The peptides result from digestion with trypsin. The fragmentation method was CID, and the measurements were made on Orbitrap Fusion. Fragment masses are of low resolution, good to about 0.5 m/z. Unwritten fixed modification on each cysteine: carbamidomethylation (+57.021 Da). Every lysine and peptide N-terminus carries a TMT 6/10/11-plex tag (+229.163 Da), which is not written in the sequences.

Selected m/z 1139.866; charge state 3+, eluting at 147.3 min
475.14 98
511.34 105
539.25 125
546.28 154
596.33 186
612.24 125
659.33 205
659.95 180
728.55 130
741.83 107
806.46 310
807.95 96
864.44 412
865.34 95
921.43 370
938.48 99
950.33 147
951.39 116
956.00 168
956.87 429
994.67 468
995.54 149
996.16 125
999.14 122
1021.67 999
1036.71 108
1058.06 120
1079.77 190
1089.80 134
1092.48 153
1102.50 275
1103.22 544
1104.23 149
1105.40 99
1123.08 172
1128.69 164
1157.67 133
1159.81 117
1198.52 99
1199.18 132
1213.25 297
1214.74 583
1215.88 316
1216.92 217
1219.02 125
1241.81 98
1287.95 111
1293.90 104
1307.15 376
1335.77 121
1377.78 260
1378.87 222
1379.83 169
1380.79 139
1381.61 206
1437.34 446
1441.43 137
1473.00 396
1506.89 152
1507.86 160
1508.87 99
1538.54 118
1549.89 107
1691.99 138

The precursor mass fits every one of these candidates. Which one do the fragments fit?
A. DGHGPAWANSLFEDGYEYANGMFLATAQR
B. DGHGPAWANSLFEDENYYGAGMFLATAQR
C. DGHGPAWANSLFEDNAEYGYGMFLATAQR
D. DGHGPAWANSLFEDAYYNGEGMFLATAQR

C, DGHGPAWANSLFEDNAEYGYGMFLATAQR. Matching b and y ions: 17 for A, 17 for B, 23 for C and 18 for D.

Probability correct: 0.99
What each peak is:
mz,ion
1021.67,b8
1214.74,y11
994.67,y9
956.87,b16(2+)
1215.88,y11 M+1
806.46,y7
1102.50,b18(2+)
1377.78,y12
1378.87,y12 M+1
659.33,y6
596.33,b4
1507.86,y13 M+1
546.28,y5
1506.89,y13
995.54,y9 M+1
1691.99,y15
1089.80,y19-H2O(2+)
1157.67,y10
1199.18,y21(2+)
612.24,b10(2+)
539.25,b3
1335.77,b11
511.34,a3 or b8(2+)